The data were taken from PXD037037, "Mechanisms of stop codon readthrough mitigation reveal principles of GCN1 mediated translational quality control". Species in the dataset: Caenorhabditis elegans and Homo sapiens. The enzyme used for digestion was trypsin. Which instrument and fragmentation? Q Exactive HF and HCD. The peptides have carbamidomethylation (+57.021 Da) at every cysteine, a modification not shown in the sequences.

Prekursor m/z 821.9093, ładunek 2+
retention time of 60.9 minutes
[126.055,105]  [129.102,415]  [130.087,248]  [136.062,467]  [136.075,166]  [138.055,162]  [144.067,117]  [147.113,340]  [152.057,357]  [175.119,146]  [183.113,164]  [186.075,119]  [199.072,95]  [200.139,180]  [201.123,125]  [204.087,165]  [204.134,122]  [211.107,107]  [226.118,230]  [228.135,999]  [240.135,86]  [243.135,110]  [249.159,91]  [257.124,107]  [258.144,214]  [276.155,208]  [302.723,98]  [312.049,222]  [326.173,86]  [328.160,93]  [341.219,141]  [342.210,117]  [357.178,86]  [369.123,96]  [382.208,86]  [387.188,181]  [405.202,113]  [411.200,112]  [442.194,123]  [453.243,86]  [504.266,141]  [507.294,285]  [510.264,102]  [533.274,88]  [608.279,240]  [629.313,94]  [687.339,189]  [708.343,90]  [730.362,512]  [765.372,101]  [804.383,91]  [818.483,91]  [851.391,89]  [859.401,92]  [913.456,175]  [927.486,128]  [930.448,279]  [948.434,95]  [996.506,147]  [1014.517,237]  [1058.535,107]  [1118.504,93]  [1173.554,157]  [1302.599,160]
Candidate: LNIEDKAEPEVEEK (probable)
PTMs: none
Elemental formula: C70H115N17O28
From protein: Protein LSM14 homolog car-1 (car-1, Q9XW17)
Protein's organism: Caenorhabditis elegans
Measured neutral mass: 1641.804 Da
Fragment matches: b2 at 228.135, y6 at 730.362, y1-H2O at 129.102, y1 at 147.113, y8 at 930.448, y1-NH3 at 130.087, y2-H2O at 258.144, y2 at 276.155, y3-H2O at 387.188, a2 at 200.139, b8 at 913.456, y11 at 1302.599, y10 at 1173.554, y4 at 504.266, b3 at 341.219, y3 at 405.202, internal IE at 243.135, y9 at 1058.535, b2-NH3 at 211.107, y13++ at 765.372, y7 at 859.401, y12++ at 708.343, internal PEV at 326.173, internal NIE at 357.178, b4-NH3 at 453.243